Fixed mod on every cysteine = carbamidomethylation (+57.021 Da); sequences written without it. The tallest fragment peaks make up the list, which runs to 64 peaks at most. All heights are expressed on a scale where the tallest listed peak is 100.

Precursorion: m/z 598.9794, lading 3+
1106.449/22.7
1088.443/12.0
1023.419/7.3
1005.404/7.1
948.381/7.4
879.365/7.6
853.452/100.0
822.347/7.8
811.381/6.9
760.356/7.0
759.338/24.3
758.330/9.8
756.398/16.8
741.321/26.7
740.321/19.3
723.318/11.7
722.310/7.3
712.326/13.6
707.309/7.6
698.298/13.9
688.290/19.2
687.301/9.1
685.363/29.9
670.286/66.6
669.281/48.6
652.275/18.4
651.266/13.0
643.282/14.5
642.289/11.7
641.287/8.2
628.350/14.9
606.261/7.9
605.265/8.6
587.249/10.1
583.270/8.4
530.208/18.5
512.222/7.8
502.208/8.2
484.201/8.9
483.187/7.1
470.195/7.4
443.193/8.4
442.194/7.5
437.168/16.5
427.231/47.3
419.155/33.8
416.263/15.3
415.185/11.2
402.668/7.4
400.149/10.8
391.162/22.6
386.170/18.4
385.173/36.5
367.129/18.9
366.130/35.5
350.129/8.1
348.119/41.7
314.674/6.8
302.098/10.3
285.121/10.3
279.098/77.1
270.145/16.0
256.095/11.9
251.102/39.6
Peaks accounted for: 416.263 (y4+) | 628.350 (y6+) | 314.674 (y6++) | 685.363 (y7+) | 756.398 (y8+) | 853.452 (y9+) | 427.231 (y9++) | 530.208 (b5+) | 643.282 (b6+) | 712.326 (b7-H2O+) | 811.381 (b8-H2O+) | 302.098 (int(DDA)) | 415.185 (int(IDDA))
Candidate sequences:
* DIDDAISVLPAGPDGALR (0.90)
Elemental formula: C77H127N21O28
Precursor mass error: +0.2 ppm
Matched intensity: 26%
Cleavages seen: 7 of 17
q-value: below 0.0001

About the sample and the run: Organism(s): Myxococcus xanthus. The protease here was trypsin. Tandem mass spectra were obtained on Orbitrap Exploris 480 by means of HCD fragmentation.